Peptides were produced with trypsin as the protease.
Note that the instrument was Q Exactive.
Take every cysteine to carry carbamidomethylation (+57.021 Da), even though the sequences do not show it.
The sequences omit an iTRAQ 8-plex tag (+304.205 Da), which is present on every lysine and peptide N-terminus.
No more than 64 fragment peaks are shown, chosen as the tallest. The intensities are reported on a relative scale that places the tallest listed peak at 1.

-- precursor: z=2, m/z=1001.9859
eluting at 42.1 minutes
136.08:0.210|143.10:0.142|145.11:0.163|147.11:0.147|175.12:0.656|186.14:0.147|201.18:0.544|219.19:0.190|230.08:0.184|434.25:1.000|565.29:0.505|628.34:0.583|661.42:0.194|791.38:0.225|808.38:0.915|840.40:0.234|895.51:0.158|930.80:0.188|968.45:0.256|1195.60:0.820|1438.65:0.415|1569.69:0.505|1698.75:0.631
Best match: EMQDVQGALQCYTR
Match confidence: highly likely, 85%
Lower-ranked matches: none
Modified residues: only the fixed ones; Elemental formula: C76[13C]7H135N24[15N]O28S2; Matched intensity: 61%; Backbone bonds with an ion: 6 of 13; Observed mass: 2001.957 Da; Residues whose order the peaks leave open: Q3-D4, V5-Q6, G7-A8, L9-T13
Peaks accounted for:
136.08:0.210 <imm Y>|143.10:0.142 <none>|145.11:0.163 <none>|147.11:0.147 <none>|175.12:0.656 <y1>|186.14:0.147 <none>|201.18:0.544 <none>|219.19:0.190 <none>|230.08:0.184 <none>|434.25:1.000 <b1>|565.29:0.505 <b2>|628.34:0.583 <none>|661.42:0.194 <none>|791.38:0.225 <none>|808.38:0.915 <b4>|840.40:0.234 <y6>|895.51:0.158 <none>|930.80:0.188 <none>|968.45:0.256 <y8>|1195.60:0.820 <y10>|1438.65:0.415 <y12>|1569.69:0.505 <y13>|1698.75:0.631 <none>